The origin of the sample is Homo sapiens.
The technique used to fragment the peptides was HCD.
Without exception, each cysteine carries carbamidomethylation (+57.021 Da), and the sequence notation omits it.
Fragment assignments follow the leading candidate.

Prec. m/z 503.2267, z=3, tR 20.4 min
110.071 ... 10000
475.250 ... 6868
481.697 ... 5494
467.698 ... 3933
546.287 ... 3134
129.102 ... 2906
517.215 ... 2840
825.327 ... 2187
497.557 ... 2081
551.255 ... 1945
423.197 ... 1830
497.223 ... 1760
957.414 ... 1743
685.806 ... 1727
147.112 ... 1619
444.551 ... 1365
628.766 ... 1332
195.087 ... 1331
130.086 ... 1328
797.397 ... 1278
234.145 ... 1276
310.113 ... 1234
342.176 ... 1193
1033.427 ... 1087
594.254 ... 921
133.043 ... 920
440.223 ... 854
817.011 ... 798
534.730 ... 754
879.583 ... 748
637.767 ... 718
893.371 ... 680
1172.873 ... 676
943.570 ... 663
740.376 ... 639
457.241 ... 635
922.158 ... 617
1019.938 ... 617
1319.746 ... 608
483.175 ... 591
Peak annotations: {"immonium H": 110.071, "y1-H2O": 129.102, "y1-NH3": 130.086, "immonium C(cam)": 133.043, "y1": 147.112, "b2": 195.087, "y2": 234.145, "b3": 310.113, "y7++": 342.176, "b4": 423.197, "y5-H2O": 457.241, "y5": 475.250, "b9++": 481.697, "p-H2O+++": 497.223, "p-NH3+++": 497.557, "b10++": 517.215, "y11-NH3++": 534.730, "y6": 546.287, "b5": 551.255, "b12++": 594.254, "b13-H2O++": 628.766, "b13++": 637.767, "y14++": 685.806, "b8": 825.327, "y10": 957.414, "b10": 1033.427}
Peptide candidates: {"HGDIQCGGHAPGSSK": "high, 99%"}
PTMs: only the fixed ones; Calculated mass: 1506.6634 Da; Explained intensity: 81%; Cleavages seen: 11 of 14; Protein match: Plexin-B2 (PLXNB2, O15031); Observed mass: 1506.658 Da